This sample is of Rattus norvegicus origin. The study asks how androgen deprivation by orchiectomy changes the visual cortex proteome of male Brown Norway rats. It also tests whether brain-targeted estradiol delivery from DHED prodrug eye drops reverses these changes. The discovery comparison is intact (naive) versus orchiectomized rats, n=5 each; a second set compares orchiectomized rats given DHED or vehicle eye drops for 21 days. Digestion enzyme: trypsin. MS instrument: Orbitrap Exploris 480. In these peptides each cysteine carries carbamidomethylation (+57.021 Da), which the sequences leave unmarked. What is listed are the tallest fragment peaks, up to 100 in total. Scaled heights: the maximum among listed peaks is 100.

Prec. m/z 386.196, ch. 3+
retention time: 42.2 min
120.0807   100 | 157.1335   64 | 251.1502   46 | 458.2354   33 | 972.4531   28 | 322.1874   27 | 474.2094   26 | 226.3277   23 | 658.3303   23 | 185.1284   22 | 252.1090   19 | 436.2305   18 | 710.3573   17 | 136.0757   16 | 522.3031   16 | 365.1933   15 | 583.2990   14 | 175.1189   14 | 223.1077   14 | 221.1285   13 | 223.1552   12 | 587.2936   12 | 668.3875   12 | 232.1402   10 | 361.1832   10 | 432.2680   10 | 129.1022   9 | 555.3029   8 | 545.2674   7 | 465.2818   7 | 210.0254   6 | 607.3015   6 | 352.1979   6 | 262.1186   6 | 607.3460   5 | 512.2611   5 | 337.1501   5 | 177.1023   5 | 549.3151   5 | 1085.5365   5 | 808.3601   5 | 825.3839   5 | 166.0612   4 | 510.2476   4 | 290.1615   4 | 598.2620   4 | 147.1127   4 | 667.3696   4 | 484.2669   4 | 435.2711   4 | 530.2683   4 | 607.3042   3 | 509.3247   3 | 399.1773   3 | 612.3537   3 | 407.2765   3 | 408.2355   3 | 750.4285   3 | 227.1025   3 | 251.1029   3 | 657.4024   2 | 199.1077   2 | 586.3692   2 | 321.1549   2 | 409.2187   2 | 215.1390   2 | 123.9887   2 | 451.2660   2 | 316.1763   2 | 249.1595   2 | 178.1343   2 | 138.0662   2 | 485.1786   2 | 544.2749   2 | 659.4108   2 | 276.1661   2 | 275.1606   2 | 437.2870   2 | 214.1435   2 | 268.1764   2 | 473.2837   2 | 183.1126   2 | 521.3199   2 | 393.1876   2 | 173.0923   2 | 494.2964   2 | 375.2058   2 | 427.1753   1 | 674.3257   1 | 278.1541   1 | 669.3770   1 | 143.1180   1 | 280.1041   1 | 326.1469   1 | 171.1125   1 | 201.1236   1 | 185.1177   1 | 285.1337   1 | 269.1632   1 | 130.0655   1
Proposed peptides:
* ALFDYDRTR (0.99)
Formula: C51H77N15O16 | Theoretical neutral mass: 1155.5673 Da | Backbone bonds with an ion: 7 of 8 | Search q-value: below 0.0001 | Protein's organism: Rattus norvegicus | Order taken from the database: Y5-D6
Fragment ions:
imm F 120.0807
a2 157.1335
y7 972.4531
b2 185.1284
y5 710.3573
imm Y 136.0757
y1 175.1189
y3 432.2680
y8 1085.5365
y6-NH3 808.3601
y6 825.3839
y4-NH3 530.2683
y2 276.1661